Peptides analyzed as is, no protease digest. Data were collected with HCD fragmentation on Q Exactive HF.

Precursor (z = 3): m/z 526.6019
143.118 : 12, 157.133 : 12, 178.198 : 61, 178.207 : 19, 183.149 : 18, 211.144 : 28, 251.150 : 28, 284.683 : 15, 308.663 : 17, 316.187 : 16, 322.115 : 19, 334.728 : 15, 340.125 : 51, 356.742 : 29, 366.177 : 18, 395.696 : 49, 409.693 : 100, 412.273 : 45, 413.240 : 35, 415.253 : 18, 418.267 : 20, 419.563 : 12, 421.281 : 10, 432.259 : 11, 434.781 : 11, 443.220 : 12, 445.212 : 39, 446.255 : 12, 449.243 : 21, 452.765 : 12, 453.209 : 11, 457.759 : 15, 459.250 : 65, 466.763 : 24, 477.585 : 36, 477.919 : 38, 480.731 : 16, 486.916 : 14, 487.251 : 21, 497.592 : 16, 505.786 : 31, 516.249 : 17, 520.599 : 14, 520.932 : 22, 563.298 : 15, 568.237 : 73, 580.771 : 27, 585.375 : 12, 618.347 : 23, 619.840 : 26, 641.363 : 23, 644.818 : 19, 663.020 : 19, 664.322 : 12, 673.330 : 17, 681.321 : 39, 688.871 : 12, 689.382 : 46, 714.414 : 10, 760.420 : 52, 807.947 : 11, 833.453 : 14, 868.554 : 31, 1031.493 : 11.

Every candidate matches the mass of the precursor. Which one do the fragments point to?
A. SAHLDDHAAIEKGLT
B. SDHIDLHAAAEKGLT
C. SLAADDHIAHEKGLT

Choice B, SDHIDLHAAAEKGLT. Counting the matched b and y ions gives 6 for A, 20 for B and 6 for C.

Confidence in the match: confident
Peak assignments: 418.27 = y4 | 618.35 = y6 | 689.38 = y7 | 760.42 = y8 | 449.24 = y9^2 | 505.79 = y10^2 | 563.30 = y11^2 | 619.84 = y12^2 | 459.25 = y13^3 | 497.59 = y14^3 | 340.13 = b3 | 453.21 = b4 | 568.24 = b5 | 681.32 = b6 | 409.69 = b7^2 | 445.21 = b8^2 | 480.73 = b9^2 | 1031.49 = b10 | 516.25 = b10^2 | 580.77 = b11^2 | 644.82 = b12^2 | 673.33 = b13^2 | 322.12 = b3-H2O | 664.32 = b13-H2O^2 | 520.60 = prec-H2O^3 | 520.93 = prec-NH3^3 | 251.15 = internal HI | 366.18 = internal DHI